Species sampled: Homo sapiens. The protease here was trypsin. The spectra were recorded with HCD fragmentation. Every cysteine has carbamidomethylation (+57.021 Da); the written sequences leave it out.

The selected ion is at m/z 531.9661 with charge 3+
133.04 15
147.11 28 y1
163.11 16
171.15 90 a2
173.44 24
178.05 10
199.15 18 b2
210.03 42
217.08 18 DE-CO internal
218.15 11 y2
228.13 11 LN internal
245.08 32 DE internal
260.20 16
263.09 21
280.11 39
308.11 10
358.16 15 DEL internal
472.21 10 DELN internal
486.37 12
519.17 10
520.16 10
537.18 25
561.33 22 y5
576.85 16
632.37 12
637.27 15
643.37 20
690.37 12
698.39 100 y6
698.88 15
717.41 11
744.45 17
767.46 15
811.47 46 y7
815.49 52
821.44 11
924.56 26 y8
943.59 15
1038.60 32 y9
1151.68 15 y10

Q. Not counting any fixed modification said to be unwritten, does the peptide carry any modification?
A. The answer is no.

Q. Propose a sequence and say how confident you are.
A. VVDELNLLHTELAK (confident)

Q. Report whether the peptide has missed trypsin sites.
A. None.

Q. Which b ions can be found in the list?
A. b2.

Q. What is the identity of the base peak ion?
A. The peak at m/z 698.39 belongs to y6, i.e. the last 6 residues (HTELAK), charge 1+.